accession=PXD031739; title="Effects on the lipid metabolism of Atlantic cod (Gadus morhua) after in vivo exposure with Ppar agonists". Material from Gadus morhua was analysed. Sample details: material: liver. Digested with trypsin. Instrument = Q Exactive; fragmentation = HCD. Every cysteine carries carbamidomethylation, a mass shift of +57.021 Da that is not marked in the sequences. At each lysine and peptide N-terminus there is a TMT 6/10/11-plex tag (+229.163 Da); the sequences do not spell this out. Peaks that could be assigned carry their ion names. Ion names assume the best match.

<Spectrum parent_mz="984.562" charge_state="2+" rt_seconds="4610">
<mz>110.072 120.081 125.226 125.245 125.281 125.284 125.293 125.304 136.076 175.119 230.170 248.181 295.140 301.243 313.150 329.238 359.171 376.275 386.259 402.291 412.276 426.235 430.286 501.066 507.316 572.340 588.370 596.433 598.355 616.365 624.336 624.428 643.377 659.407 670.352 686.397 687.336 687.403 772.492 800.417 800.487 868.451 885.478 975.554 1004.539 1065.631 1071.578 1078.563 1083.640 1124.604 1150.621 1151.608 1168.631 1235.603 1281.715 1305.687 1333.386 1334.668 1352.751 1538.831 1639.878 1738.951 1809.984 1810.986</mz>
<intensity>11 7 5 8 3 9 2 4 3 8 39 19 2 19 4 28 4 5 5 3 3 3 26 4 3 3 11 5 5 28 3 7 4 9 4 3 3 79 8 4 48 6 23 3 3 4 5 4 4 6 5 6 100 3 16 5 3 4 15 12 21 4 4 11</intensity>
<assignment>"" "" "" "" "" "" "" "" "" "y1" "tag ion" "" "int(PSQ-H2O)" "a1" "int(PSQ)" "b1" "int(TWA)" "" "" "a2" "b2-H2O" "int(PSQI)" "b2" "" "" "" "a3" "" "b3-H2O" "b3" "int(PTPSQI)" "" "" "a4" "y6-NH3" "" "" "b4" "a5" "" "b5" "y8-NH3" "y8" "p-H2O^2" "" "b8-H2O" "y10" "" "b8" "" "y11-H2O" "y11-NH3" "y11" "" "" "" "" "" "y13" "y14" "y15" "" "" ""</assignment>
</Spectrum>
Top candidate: VTWAIPSVPTPSQISR, probability 99%
Intensity explained: 75%
Backbone bonds with an ion: 8 of 15
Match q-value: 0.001
Taxon: Gadus morhua
Neutral mass: 1967.109 Da